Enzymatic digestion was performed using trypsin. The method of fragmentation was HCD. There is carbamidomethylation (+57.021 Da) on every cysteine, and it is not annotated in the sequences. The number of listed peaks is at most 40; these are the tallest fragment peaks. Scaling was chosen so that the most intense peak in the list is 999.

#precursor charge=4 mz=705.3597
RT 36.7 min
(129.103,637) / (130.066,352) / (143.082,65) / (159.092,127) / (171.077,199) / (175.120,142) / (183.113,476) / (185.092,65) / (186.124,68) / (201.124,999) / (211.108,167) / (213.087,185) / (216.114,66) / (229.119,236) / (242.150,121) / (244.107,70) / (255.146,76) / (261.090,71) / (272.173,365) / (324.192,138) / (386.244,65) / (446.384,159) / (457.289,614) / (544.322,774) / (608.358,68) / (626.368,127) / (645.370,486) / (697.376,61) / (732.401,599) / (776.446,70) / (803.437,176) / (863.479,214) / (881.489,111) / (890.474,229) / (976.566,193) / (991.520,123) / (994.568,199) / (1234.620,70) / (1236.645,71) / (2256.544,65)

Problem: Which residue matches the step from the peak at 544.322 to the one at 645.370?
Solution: Gap of 101.048 observed, consistent with residue mass 101.048 for threonine (T).

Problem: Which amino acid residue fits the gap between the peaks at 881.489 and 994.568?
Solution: Gap: 113.079 | Match: leucine or isoleucine (L/I) | Residue mass: 113.084

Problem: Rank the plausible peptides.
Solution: EVLQRPASIMESDKGWTSASTSGKPR (confidence 0.99)

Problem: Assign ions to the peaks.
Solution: imm. W at 159.092; y1 at 175.120; internal-KG at 186.124; a2 at 201.124; b2-18 at 211.108; internal-GW-28 at 216.114; b2 at 229.119; internal-LQ at 242.150; internal-GW at 244.107; y2-17 at 255.146; internal-ME at 261.090; y2 at 272.173; b3-18 at 324.192; y4 at 457.289; y5 at 544.322; b5-18 at 608.358; b5 at 626.368; y6 at 645.370; y7 at 732.401; b7-18 at 776.446; y8 at 803.437; b8-18 at 863.479; b8 at 881.489; y9 at 890.474; b9-18 at 976.566; y10 at 991.520; b9 at 994.568; y12 at 1234.620; b11-18 at 1236.645

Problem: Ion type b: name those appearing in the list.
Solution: b2, b5, b8 and b9.